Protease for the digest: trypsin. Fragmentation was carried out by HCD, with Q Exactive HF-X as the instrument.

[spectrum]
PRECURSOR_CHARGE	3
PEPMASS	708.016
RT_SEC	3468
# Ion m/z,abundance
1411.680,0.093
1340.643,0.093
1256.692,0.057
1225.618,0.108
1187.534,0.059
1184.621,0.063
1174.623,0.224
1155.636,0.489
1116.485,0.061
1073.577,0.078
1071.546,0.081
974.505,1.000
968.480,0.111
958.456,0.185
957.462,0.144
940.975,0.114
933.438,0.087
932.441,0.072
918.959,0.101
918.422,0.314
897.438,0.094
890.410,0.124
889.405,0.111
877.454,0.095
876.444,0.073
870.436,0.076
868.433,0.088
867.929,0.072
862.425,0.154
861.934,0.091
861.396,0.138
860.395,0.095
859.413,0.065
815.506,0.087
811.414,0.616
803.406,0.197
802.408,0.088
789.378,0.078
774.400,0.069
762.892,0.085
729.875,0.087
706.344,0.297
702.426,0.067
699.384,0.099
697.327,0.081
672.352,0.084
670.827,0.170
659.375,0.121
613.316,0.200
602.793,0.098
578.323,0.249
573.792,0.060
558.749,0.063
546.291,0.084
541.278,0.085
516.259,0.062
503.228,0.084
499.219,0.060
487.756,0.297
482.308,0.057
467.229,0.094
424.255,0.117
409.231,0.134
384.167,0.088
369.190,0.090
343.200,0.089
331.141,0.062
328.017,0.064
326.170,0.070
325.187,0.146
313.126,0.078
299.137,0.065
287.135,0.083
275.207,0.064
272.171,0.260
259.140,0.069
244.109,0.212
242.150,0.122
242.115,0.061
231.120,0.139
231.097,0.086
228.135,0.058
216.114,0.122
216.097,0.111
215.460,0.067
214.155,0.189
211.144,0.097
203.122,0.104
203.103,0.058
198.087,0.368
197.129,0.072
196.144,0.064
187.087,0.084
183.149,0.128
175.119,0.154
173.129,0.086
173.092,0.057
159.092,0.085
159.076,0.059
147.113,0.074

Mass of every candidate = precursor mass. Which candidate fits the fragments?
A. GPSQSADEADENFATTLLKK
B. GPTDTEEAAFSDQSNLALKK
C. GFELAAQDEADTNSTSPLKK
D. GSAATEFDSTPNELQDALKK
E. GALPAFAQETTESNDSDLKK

D, sequence GSAATEFDSTPNELQDALKK. How many b and y ions does each candidate match? 4 for A, 3 for B, 2 for C, 11 for D and 3 for E.

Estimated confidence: very strong
Peaks accounted for:
| m/z | ion |
|---|---|
| 147.113 | y(1) |
| 198.087 | b(3)-H2O |
| 216.097 | b(3) |
| 259.140 | a(4) |
| 275.207 | y(2) |
| 287.135 | b(4) |
| 343.200 | y(6)-NH3++ |
| 499.219 | b(6)-H2O |
| 578.323 | y(10)++ |
| 729.875 | y(13)++ |
| 803.406 | y(14)++ |
| 815.506 | y(7) |
| 859.413 | y(15)-NH3++ |
| 867.929 | y(15)++ |
| 868.433 | y(15)++ iso1 |
| 1155.636 | y(10) |
| 1256.692 | y(11) |